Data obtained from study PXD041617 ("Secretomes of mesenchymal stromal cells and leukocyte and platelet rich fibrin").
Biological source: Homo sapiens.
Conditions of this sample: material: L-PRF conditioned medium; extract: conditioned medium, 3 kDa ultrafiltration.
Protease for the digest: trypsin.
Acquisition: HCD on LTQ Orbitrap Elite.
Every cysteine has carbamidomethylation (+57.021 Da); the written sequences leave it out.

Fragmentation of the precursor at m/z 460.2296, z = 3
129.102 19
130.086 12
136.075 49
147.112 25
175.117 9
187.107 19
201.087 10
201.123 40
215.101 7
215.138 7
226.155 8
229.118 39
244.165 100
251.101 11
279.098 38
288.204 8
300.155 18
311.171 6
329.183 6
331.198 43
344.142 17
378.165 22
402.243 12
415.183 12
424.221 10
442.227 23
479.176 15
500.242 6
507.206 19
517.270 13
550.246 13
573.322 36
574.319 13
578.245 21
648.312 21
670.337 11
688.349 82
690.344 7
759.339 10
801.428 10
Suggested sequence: YDVEALDLESPK (almost certain, 99%)
Mass error: +0.4 ppm
Share of listed intensity explained: 83%
Protein match: Histidine-rich glycoprotein (HRG, P04196)
Specificity: one end was not made by the enzyme
Order not fixed by the main ion series: Y1-D2, L8-E9
Explained peaks:
129.102 19 y1-H2O
130.086 12 y1-NH3
136.075 49 Imm-Y
147.112 25 y1
175.117 9 ?
187.107 19 internal DV-CO
201.087 10 internal EA
201.123 40 internal VE-CO
215.101 7 internal DV
215.138 7 ?
226.155 8 y2-H2O
229.118 39 internal VE
244.165 100 y2
251.101 11 a2
279.098 38 b2
288.204 8 ?
300.155 18 internal VEA
311.171 6 ?
329.183 6 ?
331.198 43 y3
344.142 17 internal DVE
378.165 22 b3
402.243 12 ?
415.183 12 internal DVEA
424.221 10 ?
442.227 23 y4-H2O
479.176 15 ?
500.242 6 ?
507.206 19 b4
517.270 13 ?
550.246 13 a5
573.322 36 y5
574.319 13 ?
578.245 21 b5
648.312 21 ?
670.337 11 y6-H2O
688.349 82 y6
690.344 7 ?
759.339 10 ?
801.428 10 y7